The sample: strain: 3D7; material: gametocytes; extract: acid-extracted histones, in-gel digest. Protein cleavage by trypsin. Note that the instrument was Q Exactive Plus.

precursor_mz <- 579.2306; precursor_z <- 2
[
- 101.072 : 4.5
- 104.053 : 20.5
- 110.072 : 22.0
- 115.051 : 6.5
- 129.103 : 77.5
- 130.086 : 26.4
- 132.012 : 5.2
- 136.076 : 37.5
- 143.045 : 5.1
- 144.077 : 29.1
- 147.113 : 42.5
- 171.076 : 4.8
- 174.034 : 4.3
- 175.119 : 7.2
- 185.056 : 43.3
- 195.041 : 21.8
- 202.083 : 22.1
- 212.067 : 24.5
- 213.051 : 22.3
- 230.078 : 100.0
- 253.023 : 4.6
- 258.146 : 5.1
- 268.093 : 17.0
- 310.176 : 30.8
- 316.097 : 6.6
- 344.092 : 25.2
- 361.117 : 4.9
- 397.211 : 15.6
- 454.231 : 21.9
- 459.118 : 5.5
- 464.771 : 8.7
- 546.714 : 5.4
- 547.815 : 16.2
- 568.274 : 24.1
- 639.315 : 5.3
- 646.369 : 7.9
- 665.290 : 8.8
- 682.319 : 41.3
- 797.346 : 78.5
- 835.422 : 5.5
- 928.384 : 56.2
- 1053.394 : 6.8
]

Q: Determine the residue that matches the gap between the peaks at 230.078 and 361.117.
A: The distance between the peaks is 131.039, which fits the residue mass of methionine (M), 131.040.

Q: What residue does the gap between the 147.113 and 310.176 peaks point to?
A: For a gap of 163.063, the match is tyrosine (Y), with residue mass 163.063.

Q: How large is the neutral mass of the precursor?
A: 1156.447 Da, from (m/z − 1.00728) × 2.

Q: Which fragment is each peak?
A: [(230.078, "b2"), (797.346, "y7"), (129.103, "y1-H2O"), (928.384, "y8"), (147.113, "y1"), (682.319, "y6"), (136.076, "imm(Y)"), (310.176, "y2"), (130.086, "y1-NH3"), (344.092, "b3-NH3"), (212.067, "b2-H2O"), (568.274, "y5"), (213.051, "b2-NH3"), (202.083, "a2"), (454.231, "y4"), (104.053, "imm(M)"), (397.211, "y3"), (665.290, "y6-NH3"), (459.118, "b4-NH3"), (361.117, "b3")]

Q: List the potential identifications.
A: DNMDNNGSYK
Estimated confidence: 99%

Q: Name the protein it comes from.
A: Nucleosome assembly protein (PF3D7_0919000, Q8I2W3), residues 111 to 120.

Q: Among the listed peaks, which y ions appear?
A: y1, y2, y3, y4, y5, y6, y7 and y8.